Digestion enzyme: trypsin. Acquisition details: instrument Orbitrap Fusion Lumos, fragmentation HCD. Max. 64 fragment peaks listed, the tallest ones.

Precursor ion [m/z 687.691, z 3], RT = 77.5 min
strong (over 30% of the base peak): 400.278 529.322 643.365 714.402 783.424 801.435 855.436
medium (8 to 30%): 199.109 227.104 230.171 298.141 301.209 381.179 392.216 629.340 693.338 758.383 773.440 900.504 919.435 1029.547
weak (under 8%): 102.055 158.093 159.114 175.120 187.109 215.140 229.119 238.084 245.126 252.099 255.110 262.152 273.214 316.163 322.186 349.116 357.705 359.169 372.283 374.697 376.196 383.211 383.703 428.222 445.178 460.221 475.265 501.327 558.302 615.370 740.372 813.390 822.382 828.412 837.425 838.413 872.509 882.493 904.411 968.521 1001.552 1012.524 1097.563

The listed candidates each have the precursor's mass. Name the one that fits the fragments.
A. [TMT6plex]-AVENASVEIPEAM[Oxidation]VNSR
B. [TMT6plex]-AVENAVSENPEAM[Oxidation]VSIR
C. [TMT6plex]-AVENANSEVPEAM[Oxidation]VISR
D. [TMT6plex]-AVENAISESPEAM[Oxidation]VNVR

A, which is [TMT6plex]-AVENASVEIPEAM[Oxidation]VNSR.

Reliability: very strong, 99%
Labelled peaks:
102.055 → imm E
158.093 → y1-17
159.114 → internal SV-28
175.120 → y1
187.109 → internal SV
199.109 → internal PE-28
227.104 → internal PE
229.119 → internal VE
230.171 → intact tag
245.126 → y2-17
262.152 → y2
273.214 → a1
298.141 → internal PEA
301.209 → b1
359.169 → y3-17
372.283 → a2
376.196 → y3
400.278 → b2
428.222 → y8-64^2+
445.178 → internal PEAM[Oxidation]
460.221 → y8^2+
475.265 → y4
501.327 → a3
529.322 → b3
558.302 → y5-64
615.370 → a4
629.340 → y6-64
643.365 → b4
693.338 → y6
714.402 → b5
758.383 → y7-64
773.440 → a6
783.424 → b6-18
801.435 → b6
822.382 → y7
855.436 → y8-64
872.509 → a7
882.493 → b7-18
900.504 → b7
919.435 → y8
968.521 → y9-64
1001.552 → a8
1012.524 → b8-17
1029.547 → b8
1097.563 → y10-64